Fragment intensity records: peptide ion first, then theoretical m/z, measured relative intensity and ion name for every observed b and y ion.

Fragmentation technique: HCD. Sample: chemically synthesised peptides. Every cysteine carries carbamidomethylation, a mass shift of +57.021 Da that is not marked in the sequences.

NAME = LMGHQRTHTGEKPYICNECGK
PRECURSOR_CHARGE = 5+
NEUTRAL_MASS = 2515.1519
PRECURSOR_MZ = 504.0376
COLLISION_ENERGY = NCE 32
Ion m/z|Int.|Annotation
147.113|350|y1
204.134|550|y2
245.132|120|b2
364.165|1000|y3
384.144|120|y6^2+
481.243|80|b8^2+
531.767|150|b9^2+
546.272|560|b14^3+
567.271|100|b5
570.744|350|y9^2+
583.967|190|b15^3+
607.250|780|y5
624.799|180|b11^2+
637.310|160|b16^3+
675.324|100|b17^3+
688.846|220|b12^2+
693.323|570|y17^3+
718.339|100|b18^3+
727.824|130|y12^2+
739.009|140|y18^3+
758.016|200|y19^3+
767.281|990|y6
778.348|210|y13^2+
818.904|190|b14^2+
880.365|400|y7
1043.428|130|y8
1140.481|320|y9
$$$$

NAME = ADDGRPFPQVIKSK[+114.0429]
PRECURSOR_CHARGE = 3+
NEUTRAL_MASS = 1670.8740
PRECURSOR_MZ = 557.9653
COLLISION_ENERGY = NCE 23
Ion m/z|Int.|Annotation
187.071|290|b2
261.156|50|y1
295.187|40|y4^2+
302.098|70|b3
344.721|40|y5^2+
348.188|100|y2
380.175|90|b7^2+
428.701|190|b8^2+
457.277|500|y7^2+
476.283|160|y3
492.730|560|b9^2+
515.221|70|b5
542.265|470|b10^2+
579.338|40|y9^2+
589.367|720|y4
598.807|30|b11^2+
657.388|60|y10^2+
685.899|190|y11^2+
688.435|520|y5
706.370|40|b13^2+
743.412|1000|y12^2+
759.342|640|b7
800.926|380|y13^2+
816.494|130|y6
913.547|70|y7
984.453|210|b9
1083.522|70|b10
$$$$

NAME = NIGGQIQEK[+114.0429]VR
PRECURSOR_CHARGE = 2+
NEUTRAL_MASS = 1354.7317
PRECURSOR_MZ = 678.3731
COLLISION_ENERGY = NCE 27
Ion m/z|Int.|Annotation
175.119|120|y1
228.134|380|b2
274.187|50|y2
285.156|40|b3
342.177|30|b4
470.236|110|b5
507.788|30|y7^2+
516.325|90|y3
536.299|60|y8^2+
564.810|630|y9^2+
583.320|70|b6
621.352|260|y10^2+
645.368|160|y4
711.378|20|b7
773.426|400|y5
840.421|20|b8
886.510|280|y6
1014.569|90|y7
1071.591|190|y8
1128.612|1000|y9
1181.627|60|b10
$$$$

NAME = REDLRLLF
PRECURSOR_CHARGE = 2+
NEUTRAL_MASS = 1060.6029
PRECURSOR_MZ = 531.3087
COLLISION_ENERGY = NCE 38
Ion m/z|Int.|Annotation
166.086|210|y1
279.170|130|y2
286.151|100|b2
335.685|560|b5^2+
392.227|180|b6^2+
401.178|1000|b3
448.769|130|b7^2+
514.262|260|b4
548.355|60|y4
661.440|910|y5
776.466|180|y6
905.509|200|y7
$$$$

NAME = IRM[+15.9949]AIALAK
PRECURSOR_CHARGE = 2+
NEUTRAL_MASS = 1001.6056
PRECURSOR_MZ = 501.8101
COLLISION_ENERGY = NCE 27
Ion m/z|Int.|Annotation
147.113|1000|y1
218.150|810|y2
270.192|60|b2
331.234|180|y3
336.697|200|b6^2+
393.239|100|b7^2+
402.271|150|y4
428.757|70|b8^2+
488.265|40|b4
586.392|30|y6
601.349|150|b5
672.386|680|b6
733.428|80|y7
785.470|910|b7
856.507|960|b8
$$$$

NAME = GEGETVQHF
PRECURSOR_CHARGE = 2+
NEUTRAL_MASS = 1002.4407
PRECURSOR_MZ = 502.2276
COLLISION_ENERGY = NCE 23
Ion m/z|Int.|Annotation
166.086|20|y1
187.071|590|b2
244.093|100|b3
303.145|100|y2
373.135|130|b4
409.196|80|y7^2+
419.688|30|b8^2+
431.204|140|y3
473.717|30|y8^2+
474.183|40|b5
530.272|170|y4
573.251|30|b6
631.320|490|y5
701.310|20|b7
760.362|80|y6
817.384|1000|y7
838.369|20|b8
$$$$

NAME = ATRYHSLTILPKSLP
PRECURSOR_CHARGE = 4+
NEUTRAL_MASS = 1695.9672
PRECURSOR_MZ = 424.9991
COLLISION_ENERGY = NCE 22
Ion m/z|Int.|Annotation
116.071|510|y1
271.171|190|y5^2+
315.161|20|b5^2+
327.713|20|y6^2+
358.677|50|b6^2+
415.219|150|b7^2+
444.282|60|y4
465.743|810|b8^2+
490.281|40|b13^3+
522.285|790|b9^2+
527.975|220|b14^3+
541.334|1000|y5
578.827|260|b10^2+
629.315|30|b5
691.401|50|b12^2+
734.917|50|b13^2+
829.432|30|b7
930.479|40|b8
1156.647|60|b10
$$$$